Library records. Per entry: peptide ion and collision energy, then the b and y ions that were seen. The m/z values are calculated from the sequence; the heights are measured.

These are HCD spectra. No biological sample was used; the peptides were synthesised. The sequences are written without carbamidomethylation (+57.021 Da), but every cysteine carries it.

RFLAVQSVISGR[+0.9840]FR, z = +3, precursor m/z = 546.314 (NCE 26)
175.119 4 y1
294.187 8 b5++
322.187 2 y2
358.216 8 b6++
368.709 10 y6++
401.732 15 b7++
451.266 3 b8++
479.272 2 y3
488.298 23 b4
536.294 37 y4
587.366 35 b5
623.326 76 y5
715.425 14 b6
736.410 100 y6
802.457 25 b7
835.478 7 y7
901.525 38 b8
922.510 17 y8

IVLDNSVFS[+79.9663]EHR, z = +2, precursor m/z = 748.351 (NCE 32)
175.119 41 y1
213.160 100 b2
312.178 20 y2
326.244 9 b3
441.271 9 b4
1170.458 12 y9
1283.542 13 y10

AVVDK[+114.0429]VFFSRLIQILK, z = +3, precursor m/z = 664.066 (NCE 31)
147.113 12 y1
171.113 42 b2
260.197 12 y2
270.181 5 b3
373.281 5 y3
385.208 2 b4
442.308 1 y7++
485.824 2 y8++
501.340 5 y4
559.358 8 y9++
627.346 2 b5
632.892 19 y10++
682.427 21 y11++
726.414 1 b6
745.430 2 b12++
803.496 25 y12++
809.459 3 b13++
861.009 72 y13++
866.001 2 b14++
873.483 1 b7
910.543 100 y14++
960.077 2 y15++
970.641 2 y8
1117.709 3 y9
1264.778 4 y10

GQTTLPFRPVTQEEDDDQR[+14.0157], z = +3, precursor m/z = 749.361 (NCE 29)
186.087 9 b2
287.135 3 b3
317.193 14 y2
432.220 2 y3
501.267 2 b5
547.247 2 y4
662.274 2 y5
791.317 3 y6
824.882 2 y13++
873.408 100 y14++
920.359 2 y7
929.950 16 y15++
980.474 19 y16++
1030.998 22 y17++

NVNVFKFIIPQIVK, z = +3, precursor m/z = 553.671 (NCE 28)
147.113 4 y1
214.119 31 b2
246.181 4 y2
292.692 20 y5++
328.162 6 b3
349.234 3 y6++
359.265 3 y3
425.235 4 b7++
427.230 7 b4
481.777 2 b8++
487.324 2 y4
543.358 6 y9++
574.298 4 b5
584.377 93 y5
616.892 14 y10++
666.426 8 y11++
697.461 23 y6
702.393 3 b6
723.448 100 y12++
772.982 6 y13++
810.545 10 y7
849.462 17 b7
957.613 13 y8
962.546 17 b8
1075.630 2 b9
1085.708 3 y9
1232.776 2 y10